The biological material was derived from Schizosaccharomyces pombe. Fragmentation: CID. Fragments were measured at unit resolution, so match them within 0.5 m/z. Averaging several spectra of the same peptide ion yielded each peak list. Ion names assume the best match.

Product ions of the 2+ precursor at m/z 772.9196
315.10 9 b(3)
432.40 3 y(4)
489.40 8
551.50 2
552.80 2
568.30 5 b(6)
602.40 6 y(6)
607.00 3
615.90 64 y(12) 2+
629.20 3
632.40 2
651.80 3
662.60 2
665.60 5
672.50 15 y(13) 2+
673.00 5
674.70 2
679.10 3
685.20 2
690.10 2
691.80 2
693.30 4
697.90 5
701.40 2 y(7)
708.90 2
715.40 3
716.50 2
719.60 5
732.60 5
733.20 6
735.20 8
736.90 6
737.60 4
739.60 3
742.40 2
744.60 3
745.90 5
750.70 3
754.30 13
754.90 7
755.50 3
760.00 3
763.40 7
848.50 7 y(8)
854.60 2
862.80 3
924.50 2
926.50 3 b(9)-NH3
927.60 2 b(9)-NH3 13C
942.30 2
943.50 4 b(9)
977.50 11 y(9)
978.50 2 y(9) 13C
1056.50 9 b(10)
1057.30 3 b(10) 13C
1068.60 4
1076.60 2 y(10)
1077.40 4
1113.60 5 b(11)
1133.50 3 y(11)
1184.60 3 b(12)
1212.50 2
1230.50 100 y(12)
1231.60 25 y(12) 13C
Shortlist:
1. SNIPGVEFVIGAVDK (confidence 0.99)
Mods: none
Molecular formula: C70H113N17O22
Calculated monoisotopic mass: 1543.8246 Da
Share of listed intensity explained: 63%
From protein: Putative uracil phosphoribosyltransferase urg2 (urg2, Q9US43)
Location: 166-180
Protein's organism: Schizosaccharomyces pombe